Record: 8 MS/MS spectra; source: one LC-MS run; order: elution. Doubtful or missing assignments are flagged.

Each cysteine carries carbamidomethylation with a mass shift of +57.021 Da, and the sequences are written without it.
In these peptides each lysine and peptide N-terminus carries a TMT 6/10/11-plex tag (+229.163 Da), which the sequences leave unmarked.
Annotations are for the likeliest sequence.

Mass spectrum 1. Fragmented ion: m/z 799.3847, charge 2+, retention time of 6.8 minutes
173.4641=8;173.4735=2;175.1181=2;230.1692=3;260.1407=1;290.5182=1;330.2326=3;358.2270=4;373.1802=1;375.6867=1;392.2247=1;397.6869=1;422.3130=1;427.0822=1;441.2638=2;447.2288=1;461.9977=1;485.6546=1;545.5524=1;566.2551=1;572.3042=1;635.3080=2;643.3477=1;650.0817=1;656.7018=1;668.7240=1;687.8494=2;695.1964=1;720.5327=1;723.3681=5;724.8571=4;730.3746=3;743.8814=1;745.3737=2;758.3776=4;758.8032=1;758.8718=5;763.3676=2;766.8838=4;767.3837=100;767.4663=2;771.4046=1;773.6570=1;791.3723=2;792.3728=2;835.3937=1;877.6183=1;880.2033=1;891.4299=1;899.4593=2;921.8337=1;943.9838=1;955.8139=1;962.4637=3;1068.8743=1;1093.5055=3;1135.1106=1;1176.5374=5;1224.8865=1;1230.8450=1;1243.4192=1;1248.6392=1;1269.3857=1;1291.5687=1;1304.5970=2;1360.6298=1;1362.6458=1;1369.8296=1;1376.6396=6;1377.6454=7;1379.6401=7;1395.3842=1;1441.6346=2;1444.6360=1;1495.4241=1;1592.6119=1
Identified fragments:
* 767.38 = parent-CH4SO^2+
* 1176.54 = y12-CH4SO
* 358.23 = b1
* 330.23 = a1
* 962.46 = y10
* 230.17 = cleaved tag
* 1093.51 = y11
* 763.37 = y8
* 175.12 = y1
* 899.46 = b6-CH4SO
* 441.26 = b2-CH4SO
* 635.31 = y7
* 447.23 = y5
* 835.39 = b5
* 891.43 = y9
* 572.30 = b3-CH4SO
* 373.18 = y4-NH3
Ranked matches:
1. QM[Oxidation]MAQQSTGSGAR | 75%
2. QMM[Oxidation]AQQSTGSGAR | 10%
Localization is not certain.
Precursor neutral mass: 1596.755 Da

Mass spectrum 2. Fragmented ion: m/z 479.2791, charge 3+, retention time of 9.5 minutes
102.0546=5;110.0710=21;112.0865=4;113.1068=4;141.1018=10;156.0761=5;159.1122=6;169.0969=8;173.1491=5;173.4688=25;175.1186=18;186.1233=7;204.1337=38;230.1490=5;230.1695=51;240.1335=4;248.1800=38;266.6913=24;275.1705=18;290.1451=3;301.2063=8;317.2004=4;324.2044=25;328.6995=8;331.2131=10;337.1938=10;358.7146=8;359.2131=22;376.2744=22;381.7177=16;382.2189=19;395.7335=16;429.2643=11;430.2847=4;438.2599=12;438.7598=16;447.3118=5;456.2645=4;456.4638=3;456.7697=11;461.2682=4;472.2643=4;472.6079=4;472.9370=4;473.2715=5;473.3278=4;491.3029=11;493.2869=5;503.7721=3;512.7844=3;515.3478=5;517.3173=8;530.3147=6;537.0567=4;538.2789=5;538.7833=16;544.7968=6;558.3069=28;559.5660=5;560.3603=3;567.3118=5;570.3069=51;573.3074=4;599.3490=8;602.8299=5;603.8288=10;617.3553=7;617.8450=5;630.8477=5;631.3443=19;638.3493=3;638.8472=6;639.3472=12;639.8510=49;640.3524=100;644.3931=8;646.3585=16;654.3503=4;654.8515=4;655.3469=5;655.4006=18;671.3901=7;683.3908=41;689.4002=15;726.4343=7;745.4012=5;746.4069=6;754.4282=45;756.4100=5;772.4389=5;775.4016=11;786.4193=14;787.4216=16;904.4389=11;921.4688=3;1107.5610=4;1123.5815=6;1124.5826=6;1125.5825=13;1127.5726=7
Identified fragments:
* 230.17 = cleaved tag
* 266.69 = y2^2+
* 175.12 = y1
* 395.73 = y4^2+
* 646.36 = b4
* 904.44 = b6
* 775.40 = b5
* 331.21 = y3^2+
* 517.32 = b3
* 644.39 = y3-NH3
* 515.35 = y2-NH3
* 102.05 = imm. E
* 473.27 = parent-H2O^3+
* 112.09 = imm. R-NH3
* 317.20 = b1
* 430.28 = b2
* 503.77 = y6^2+
Ranked matches:
1. SLSEEEKR | 90%
Chemical formula: C55[13C]8H108N14[15N]2O21
Error: +4.9 ppm
Cleavages seen: 7 of 7
Precursor neutral mass: 1434.815 Da
Order taken from the database: none

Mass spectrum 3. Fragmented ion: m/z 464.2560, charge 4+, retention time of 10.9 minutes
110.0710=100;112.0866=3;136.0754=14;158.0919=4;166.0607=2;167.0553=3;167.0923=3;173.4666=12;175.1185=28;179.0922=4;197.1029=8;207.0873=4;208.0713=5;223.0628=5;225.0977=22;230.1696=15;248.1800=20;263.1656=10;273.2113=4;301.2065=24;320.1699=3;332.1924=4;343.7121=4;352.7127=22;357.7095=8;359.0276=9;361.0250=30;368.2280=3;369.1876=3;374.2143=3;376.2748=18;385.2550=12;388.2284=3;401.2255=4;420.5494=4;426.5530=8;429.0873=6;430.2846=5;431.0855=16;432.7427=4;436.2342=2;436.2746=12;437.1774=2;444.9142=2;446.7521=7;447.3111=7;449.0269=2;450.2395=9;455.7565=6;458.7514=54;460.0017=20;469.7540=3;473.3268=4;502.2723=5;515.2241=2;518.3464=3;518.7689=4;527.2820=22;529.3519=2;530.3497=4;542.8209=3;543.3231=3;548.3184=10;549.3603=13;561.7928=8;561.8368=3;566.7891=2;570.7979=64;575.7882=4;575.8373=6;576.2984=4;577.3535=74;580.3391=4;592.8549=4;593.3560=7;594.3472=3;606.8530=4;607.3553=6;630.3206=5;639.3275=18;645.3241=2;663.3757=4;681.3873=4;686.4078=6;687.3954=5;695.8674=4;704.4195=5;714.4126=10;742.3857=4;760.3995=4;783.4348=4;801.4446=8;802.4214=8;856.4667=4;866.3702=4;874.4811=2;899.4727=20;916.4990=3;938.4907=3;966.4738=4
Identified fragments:
* 110.07 = imm. H
* 577.35 = b3
* 570.80 = y9^2+
* 458.75 = y7^2+
* 175.12 = y1
* 301.21 = b1
* 527.28 = y8^2+
* 352.71 = y5^2+
* 225.10 = int(HS)
* 460.00 = parent-NH3^4+
* 899.47 = y7-NH3
* 639.33 = y10^2+
* 230.17 = cleaved tag
* 136.08 = imm. Y
* 549.36 = a3
* 436.27 = a2
* 385.26 = y3
* 714.41 = b4
* 548.32 = y4
* 450.24 = y7-NH3^2+
* 197.10 = int(HS-CO)
* 426.55 = y10^3+
* 801.44 = b5
* 357.71 = b4^2+
* 561.79 = y9-H2O^2+
* 802.42 = y6-NH3
* 687.40 = y5-NH3
* 630.32 = y10-H2O^2+
* 704.42 = y5
* 518.77 = y8-NH3^2+
* 401.23 = b5^2+
* 783.43 = b5-H2O
* 742.39 = int(PDRYPL)
* 273.21 = a1
* 695.87 = y11^2+
* 207.09 = int(HS-H2O)
* 158.09 = y1-NH3
* 112.09 = imm. R-NH3
* 369.19 = int(PDR)
* 368.23 = y3-NH3
* 916.50 = y7
* 320.17 = y10^4+
* 469.75 = b6^2+
* 436.23 = b9^3+
* 566.79 = b8-H2O^2+
* 437.18 = int(SHPD)
Ranked matches:
1. AYLHSHPDRYPLR | 99%
Chemical formula: C82[13C]4H129N24[15N]O21
Error: +2.7 ppm
Cleavages seen: 10 of 12
Precursor neutral mass: 1852.995 Da
Order taken from the database: P7-D8, P11-L12

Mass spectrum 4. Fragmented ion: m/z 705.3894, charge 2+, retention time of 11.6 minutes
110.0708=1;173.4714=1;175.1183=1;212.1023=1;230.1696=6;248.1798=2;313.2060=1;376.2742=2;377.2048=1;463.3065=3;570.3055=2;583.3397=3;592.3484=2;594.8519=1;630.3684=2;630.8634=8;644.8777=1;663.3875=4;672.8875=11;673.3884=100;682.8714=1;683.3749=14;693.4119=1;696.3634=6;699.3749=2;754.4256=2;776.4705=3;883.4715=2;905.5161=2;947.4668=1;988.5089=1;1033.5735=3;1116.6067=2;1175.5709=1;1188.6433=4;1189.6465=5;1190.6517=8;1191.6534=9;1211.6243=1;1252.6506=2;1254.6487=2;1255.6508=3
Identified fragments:
* 673.39 = parent-CH4SO^2+
* 230.17 = cleaved tag
* 663.39 = y4
* 463.31 = y2
* 776.47 = y5
* 1033.57 = y7
* 376.27 = y1
* 570.31 = b3-CH4SO
* 883.47 = b6-CH4SO
* 754.43 = b5-CH4SO
* 592.35 = y3
* 905.52 = y6
* 377.20 = b1
* 947.47 = b6
Ranked matches:
1. M[Oxidation]QEIAESK | 90%
Chemical formula: C54[13C]8H106N12[15N]2O20S
Error: +0.3 ppm
Cleavages seen: 7 of 7
Precursor neutral mass: 1408.764 Da
Order taken from the database: none

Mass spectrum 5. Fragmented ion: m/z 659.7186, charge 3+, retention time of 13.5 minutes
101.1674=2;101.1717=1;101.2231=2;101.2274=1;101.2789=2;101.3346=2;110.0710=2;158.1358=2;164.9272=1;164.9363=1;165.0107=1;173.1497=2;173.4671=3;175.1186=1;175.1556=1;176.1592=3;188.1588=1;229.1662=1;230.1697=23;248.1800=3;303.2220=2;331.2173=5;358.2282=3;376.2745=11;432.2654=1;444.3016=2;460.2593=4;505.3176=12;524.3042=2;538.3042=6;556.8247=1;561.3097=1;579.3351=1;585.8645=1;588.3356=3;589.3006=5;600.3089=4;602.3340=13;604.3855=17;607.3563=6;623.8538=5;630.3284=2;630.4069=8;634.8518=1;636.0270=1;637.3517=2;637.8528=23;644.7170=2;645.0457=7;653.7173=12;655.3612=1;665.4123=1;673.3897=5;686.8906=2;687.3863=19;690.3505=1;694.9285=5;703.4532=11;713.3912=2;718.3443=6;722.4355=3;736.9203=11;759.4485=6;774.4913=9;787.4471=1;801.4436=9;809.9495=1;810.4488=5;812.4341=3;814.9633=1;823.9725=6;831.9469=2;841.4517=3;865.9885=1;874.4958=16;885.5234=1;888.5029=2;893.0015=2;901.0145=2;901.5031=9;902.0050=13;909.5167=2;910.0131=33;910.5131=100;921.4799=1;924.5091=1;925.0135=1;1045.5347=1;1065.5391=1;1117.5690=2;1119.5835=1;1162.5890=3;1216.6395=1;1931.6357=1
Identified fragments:
* 230.17 = cleaved tag
* 637.85 = b7^2+
* 687.39 = b8^2+
* 604.39 = y3
* 602.33 = b6^2+
* 653.72 = parent-H2O^3+
* 505.32 = y2
* 376.27 = y1
* 703.45 = y4
* 736.92 = b9^2+
* 801.44 = b10^2+
* 774.49 = y5
* 630.41 = y7^2+
* 759.45 = y9^2+
* 538.30 = b5^2+
* 823.97 = y10^2+
* 718.34 = b4
* 589.30 = b3
* 694.93 = y8^2+
* 331.22 = b1
* 460.26 = b2
* 303.22 = a1
* 561.31 = a3
* 885.52 = y6-NH3
* 814.96 = y10-H2O^2+
* 690.35 = a4
* 432.27 = a2
Ranked matches:
1. TEEEKQAVVEK | 99%
Chemical formula: C78[13C]12H152N17[15N]3O28
Error: -3.0 ppm
Cleavages seen: 10 of 10
Precursor neutral mass: 1976.134 Da
Order taken from the database: none

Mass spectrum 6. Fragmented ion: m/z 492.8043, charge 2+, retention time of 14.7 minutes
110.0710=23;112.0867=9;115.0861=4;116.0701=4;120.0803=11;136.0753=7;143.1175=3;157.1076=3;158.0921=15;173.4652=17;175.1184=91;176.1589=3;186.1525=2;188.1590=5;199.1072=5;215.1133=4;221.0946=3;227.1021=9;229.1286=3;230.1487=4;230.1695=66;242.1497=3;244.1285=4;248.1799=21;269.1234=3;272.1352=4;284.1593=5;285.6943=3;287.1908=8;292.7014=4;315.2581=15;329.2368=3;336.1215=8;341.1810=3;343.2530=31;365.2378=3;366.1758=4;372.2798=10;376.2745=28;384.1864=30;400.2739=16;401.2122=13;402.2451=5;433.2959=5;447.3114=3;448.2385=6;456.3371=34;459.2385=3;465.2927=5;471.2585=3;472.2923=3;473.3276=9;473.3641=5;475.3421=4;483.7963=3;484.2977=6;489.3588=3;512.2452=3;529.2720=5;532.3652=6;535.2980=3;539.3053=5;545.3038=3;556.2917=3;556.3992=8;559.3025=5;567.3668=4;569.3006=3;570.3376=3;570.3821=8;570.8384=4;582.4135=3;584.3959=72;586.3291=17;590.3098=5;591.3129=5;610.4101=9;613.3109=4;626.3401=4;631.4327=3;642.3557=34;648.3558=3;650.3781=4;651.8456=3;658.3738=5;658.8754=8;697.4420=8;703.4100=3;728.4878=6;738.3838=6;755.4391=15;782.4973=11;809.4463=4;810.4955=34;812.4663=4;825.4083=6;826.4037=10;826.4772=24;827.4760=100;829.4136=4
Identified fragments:
* 175.12 = y1
* 584.40 = b4
* 230.17 = cleaved tag
* 642.36 = y6
* 810.50 = b6
* 456.34 = b2
* 343.25 = b1
* 384.19 = y3-NH3
* 315.26 = a1
* 158.09 = y1-NH3
* 401.21 = y3
* 782.50 = a6
* 112.09 = imm. R-NH3
* 556.40 = a4
* 529.27 = y5
* 157.11 = y1-H2O
* 242.15 = int(LGA)
* 483.80 = parent-H2O^2+
* 512.25 = y5-NH3
Ranked matches:
1. ILGAPER | 65%
2. none of these | 35%
Precursor neutral mass: 983.594 Da

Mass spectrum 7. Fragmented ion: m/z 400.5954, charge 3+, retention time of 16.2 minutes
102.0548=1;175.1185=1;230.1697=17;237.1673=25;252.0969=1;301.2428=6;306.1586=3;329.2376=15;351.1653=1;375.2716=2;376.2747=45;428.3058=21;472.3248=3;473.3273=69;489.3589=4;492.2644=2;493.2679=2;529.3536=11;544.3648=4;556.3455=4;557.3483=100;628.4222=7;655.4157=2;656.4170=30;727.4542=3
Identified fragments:
* 557.35 = b3
* 473.33 = y2
* 376.27 = y1
* 656.42 = b4
* 237.17 = y2^2+
* 428.31 = b2
* 230.17 = cleaved tag
* 329.24 = b1
* 529.35 = a3
* 628.42 = a4
* 301.24 = a1
* 544.36 = y3
* 727.45 = b5
* 102.05 = imm. E
Ranked matches:
1. VVEVAPK | 99%
Chemical formula: C50[13C]8H100N10[15N]2O14
Error: -3.9 ppm
Cleavages seen: 6 of 6
Precursor neutral mass: 1198.764 Da
Order taken from the database: none

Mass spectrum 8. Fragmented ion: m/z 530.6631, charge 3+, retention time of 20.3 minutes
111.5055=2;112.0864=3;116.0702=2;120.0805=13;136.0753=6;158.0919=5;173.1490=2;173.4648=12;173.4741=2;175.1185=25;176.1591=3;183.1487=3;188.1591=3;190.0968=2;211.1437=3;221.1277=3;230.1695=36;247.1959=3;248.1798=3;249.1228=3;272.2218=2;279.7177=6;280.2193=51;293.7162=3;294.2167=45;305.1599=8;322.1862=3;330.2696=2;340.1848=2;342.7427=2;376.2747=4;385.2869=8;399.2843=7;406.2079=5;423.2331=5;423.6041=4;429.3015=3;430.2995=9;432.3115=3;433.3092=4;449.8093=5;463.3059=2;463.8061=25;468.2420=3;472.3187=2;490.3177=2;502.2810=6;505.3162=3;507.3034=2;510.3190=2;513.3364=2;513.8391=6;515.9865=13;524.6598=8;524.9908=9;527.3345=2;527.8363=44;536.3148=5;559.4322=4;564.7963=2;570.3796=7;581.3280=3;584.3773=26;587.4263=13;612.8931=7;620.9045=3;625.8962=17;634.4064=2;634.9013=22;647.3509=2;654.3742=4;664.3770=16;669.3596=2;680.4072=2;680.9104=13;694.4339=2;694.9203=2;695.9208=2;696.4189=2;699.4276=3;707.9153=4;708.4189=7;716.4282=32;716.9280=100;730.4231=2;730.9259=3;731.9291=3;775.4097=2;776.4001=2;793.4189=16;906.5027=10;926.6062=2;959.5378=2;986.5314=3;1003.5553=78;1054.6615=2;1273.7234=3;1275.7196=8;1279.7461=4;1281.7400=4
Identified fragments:
* 1003.56 = y8
* 294.22 = b1^2+
* 527.84 = b5^2+
* 230.17 = cleaved tag
* 584.38 = b6^2+
* 463.81 = b4^2+
* 175.12 = y1
* 634.90 = b7^2+
* 625.90 = b7-H2O^2+
* 664.38 = y5
* 793.42 = y6
* 587.43 = b1
* 120.08 = imm. F
* 906.50 = y7
* 524.99 = parent-NH3^3+
* 524.66 = parent-H2O^3+
* 305.16 = y2-NH3
* 399.28 = b3^2+
* 502.28 = y8^2+
* 423.23 = y3
* 158.09 = y1-NH3
* 406.21 = y3-NH3
* 536.31 = y4
* 559.43 = a1
* 183.15 = int(PL-CO)
* 322.19 = y2
* 221.13 = int(TF-CO)
* 468.24 = int(PLEQ)
* 986.53 = y8-NH3
* 112.09 = imm. R-NH3
* 581.33 = int(PLEQI)
* 211.14 = int(PL)
* 699.43 = b8-H2O^2+
* 249.12 = int(TF)
* 647.35 = y5-NH3
* 342.74 = b2^2+
* 775.41 = y6-H2O
* 340.18 = int(PLE)
* 926.61 = b4
* 1054.66 = b5
Ranked matches:
1. KPLEQITFR | 99%
Chemical formula: C68[13C]8H126N16[15N]2O18
Error: -2.0 ppm
Cleavages seen: 8 of 8
Precursor neutral mass: 1588.967 Da
Order taken from the database: none

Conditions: The sample analysed here came from Thermochaetoides thermophila. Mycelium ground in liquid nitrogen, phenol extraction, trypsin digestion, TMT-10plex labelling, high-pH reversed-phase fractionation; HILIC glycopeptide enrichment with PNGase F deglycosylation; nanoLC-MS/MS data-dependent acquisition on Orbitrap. Experimental condition: strain: CGMCC 3.17990; material: mycelium; medium: CCM medium; time: 3 days growth; temperature: 30, 50 and 55 °C mixed in one TMT set; fraction: 6. For digestion, trypsin was used. The peptide ions were fragmented by HCD; the mass spectrometer was Q Exactive Plus.